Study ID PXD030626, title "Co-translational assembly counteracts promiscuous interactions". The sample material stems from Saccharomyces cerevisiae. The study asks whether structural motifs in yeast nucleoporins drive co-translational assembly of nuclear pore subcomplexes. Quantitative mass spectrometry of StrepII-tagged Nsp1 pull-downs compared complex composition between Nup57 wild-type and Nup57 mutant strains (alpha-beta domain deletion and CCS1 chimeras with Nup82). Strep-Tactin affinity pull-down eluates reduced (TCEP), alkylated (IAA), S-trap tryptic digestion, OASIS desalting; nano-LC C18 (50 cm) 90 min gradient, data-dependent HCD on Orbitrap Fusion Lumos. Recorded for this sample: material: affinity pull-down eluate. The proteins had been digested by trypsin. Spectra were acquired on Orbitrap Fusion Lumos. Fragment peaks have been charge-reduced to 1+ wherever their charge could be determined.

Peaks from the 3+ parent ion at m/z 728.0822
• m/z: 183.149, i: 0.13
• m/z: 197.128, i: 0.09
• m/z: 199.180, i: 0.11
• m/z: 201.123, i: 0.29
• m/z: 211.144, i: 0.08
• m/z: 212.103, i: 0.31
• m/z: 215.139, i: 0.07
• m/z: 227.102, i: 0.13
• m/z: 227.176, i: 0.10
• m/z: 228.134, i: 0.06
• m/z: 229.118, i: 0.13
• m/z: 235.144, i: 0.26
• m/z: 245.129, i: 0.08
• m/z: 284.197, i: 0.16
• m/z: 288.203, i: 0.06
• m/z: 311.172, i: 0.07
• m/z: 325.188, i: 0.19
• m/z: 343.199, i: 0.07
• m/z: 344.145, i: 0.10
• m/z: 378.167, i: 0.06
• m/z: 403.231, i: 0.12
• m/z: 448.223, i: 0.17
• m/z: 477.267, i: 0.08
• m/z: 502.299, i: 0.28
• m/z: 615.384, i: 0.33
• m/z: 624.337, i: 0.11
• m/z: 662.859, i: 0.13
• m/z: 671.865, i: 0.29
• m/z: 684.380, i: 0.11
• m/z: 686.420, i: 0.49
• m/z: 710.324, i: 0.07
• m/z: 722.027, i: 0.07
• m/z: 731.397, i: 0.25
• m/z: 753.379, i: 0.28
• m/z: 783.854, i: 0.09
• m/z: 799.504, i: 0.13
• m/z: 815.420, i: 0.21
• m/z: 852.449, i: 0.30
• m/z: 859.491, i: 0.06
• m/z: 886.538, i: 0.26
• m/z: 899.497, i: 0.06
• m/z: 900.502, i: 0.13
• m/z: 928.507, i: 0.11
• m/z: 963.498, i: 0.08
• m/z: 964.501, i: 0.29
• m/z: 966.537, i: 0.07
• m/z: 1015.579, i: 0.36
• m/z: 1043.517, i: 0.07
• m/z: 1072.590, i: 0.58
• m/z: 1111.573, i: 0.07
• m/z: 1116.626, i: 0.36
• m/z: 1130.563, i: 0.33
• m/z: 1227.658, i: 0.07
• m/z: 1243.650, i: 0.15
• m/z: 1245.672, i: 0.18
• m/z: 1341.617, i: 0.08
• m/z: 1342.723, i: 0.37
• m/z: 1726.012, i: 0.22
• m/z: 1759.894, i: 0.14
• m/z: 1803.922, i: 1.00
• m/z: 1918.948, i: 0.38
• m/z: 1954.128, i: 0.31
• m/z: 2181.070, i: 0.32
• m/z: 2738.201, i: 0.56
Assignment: DIDIDKLIQLGVKPLESSAK
Match probability: 90%
Alternatives: none
Calculated monoisotopic mass: 2181.2256 Da | Mass error: -0.4 ppm | Cleavages seen: 6 of 19 | Protein match: Signal recognition particle subunit SRP72 (SRP72, P38688) | Location: 520-539 | Organism: Saccharomyces cerevisiae | Observed mass: 2181.225 Da | Order not fixed by the main ion series: D1-I2, D5-L10, G11-V12, P14-K20
Assignments: 1015.579 (y10), 1954.128 (y18), 201.123 (a2), 731.397 (y7), 1726.012 (y16), 229.118 (b2), 344.145 (b3), 859.491 (y8)